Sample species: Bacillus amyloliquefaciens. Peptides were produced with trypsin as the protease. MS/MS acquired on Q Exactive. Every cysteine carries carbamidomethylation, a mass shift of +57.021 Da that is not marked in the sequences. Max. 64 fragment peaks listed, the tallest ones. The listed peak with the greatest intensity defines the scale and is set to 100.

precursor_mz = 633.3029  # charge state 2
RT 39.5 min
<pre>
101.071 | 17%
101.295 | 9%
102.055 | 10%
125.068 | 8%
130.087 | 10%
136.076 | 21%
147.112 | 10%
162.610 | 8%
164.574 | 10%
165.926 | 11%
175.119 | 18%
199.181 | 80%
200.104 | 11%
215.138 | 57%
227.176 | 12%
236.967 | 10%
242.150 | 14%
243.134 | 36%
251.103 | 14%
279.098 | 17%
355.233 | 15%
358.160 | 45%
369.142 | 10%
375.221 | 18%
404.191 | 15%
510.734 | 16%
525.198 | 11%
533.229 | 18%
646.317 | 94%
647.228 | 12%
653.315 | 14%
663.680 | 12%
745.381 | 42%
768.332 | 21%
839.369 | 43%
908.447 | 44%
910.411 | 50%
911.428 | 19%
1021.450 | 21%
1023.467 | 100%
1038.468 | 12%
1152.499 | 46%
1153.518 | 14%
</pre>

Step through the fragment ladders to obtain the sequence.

The precursor at m/z 633.3029 with charge 2+ has a neutral mass of 1264.591 Da.

With water plus a proton (19.018) as the starting point, the y ladder from the C-terminus reads:
y1 175.119: +156.101 = R
y3 404.191: +229.072 = a gap consistent with D + N
y4 533.229: +129.038 = E
y5 646.317: +113.088 = L/I
y6 745.381: +99.064 = V
y7 908.447: +163.066 = Y
y8 1023.467: +115.020 = D
y9 1152.499: +129.032 = E
Final y -> MH+: 113.10 = L/I

b series, read from the N-terminus, starting from a proton (1.007):
b2 243.134: +242.127 = a gap consistent with E + L/I, or K + N
b3 358.160: +115.026 = D

That gives LEDYVLE(229.072 Da)R; these steps do not settle the rest. Any L could be I.

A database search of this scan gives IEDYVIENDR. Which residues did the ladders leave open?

229.072: ND, 229.070 by calculation
Calculated mass 1264.594 Da; observed 1264.591 Da.

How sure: 99%
Fragment matches: 1023.467 (y8) | 646.317 (y5) | 215.138 (a2) | 1152.499 (y9) | 358.160 (b3) | 908.447 (y7) | 745.381 (y6) | 243.134 (b2) | 136.076 (Y immonium) | 175.119 (y1) | 533.229 (y4) | 279.098 (internal DY) | 404.191 (y3) | 251.103 (internal DY-CO) | 102.055 (E immonium)